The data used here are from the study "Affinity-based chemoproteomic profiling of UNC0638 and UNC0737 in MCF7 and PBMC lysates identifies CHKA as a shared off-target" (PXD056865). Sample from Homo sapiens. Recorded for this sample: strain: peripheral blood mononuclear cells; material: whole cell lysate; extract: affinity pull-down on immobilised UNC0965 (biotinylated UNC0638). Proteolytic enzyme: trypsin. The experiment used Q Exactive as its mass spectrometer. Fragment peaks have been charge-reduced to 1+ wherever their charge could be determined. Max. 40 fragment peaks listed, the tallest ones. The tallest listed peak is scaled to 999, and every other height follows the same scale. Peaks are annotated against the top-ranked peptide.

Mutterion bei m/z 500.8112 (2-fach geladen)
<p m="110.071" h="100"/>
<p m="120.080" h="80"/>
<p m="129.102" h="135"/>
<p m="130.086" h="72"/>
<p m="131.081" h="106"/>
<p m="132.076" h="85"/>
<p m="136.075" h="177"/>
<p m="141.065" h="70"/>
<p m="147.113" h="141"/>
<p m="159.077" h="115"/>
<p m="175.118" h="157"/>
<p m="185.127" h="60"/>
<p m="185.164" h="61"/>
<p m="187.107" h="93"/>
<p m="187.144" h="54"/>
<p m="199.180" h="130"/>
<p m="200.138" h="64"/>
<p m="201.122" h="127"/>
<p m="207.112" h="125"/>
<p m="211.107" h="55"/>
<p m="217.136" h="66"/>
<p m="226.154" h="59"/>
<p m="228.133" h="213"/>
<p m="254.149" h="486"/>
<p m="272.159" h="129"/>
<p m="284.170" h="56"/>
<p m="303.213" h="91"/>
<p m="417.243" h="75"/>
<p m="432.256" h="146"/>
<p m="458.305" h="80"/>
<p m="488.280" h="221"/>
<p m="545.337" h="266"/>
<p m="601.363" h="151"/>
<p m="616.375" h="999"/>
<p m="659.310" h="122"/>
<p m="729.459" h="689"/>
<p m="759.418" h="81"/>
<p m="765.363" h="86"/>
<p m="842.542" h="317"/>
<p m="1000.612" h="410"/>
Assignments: 147.113 (y1 +K) | 303.213 (y2 +R) | 432.256 (y3 +E) | 545.337 (y4 +L) | 616.375 (y5 +A) | 729.459 (y6 +L) | 842.542 (y7 +L) | 159.077 (b2 +GT) | 272.159 (b3 +L) | 129.102 (y1-H2O) | 130.086 (y1-NH3) | 141.065 (b2-H2O) | 254.149 (b3-H2O) | 131.081 (a2) | 1000.612 (parent) | 185.127 (int(LA))
Peptide candidates:
#1 GTLLALERK: 99%
Theoretical neutral mass: 999.6077 Da; Error: +0.2 ppm; Cleavages seen: 7 of 8; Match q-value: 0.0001; Source protein: Thrombospondin-1 (THBS1, P07996); Protein's organism: Homo sapiens; Measured neutral mass: 999.608 Da